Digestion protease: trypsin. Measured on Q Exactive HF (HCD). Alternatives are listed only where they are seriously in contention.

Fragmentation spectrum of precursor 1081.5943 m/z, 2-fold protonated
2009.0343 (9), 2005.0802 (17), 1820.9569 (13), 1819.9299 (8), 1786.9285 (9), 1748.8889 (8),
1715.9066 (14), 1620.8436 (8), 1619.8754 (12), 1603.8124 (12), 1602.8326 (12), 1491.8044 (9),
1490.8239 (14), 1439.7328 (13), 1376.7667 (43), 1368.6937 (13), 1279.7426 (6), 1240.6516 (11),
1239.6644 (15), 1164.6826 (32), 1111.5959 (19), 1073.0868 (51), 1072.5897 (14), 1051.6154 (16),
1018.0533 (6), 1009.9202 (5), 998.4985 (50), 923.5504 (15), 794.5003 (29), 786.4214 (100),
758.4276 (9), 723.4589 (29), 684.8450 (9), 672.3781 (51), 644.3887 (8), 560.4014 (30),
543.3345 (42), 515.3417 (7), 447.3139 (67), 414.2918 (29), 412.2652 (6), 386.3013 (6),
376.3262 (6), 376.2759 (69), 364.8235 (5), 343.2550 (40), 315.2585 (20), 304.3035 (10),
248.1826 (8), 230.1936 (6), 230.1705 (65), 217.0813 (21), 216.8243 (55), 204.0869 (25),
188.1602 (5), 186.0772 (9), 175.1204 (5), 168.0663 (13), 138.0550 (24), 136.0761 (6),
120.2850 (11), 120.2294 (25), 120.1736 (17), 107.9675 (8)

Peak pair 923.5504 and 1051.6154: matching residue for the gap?
Between the peaks lies a gap of 128.0650, matching glutamine (Q), for which the residue mass is 128.0586.

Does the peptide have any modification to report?
Yes, specifically a TMT 6/10/11-plex tag on the N-terminus and a TMT 6/10/11-plex tag on K15.

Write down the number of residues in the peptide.
Peptide length = 15 residues.

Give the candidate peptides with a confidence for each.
{"[TMT6plex]-LAEENPDLQEAYIAK[TMT6plex]": 0.99}

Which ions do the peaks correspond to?
136.08 immonium Y, 230.17 intact tag, 315.26 a1+, 343.26 b1+, 376.28 y1+, 386.30 a2+, 414.29 b2+, 447.31 y2+, 515.34 a3+, 543.33 b3+, 560.40 y3+, 672.38 b4+, 723.46 y4+, 758.43 a5+, 786.42 b5+, 794.50 y5+, 923.55 y6+, 998.50 b7+, 1051.62 y7+, 1072.59 precursor-H2O++, 1073.09 precursor-NH3++, 1111.60 b8+, 1164.68 y8+, 1239.66 b9+, 1368.69 b10+, 1376.77 y10+, 1439.73 b11+, 1490.82 y11+, 1602.83 y12-NH3+, 1619.88 y12+, 1748.89 y13+, 1786.93 b14+, 1819.93 y14+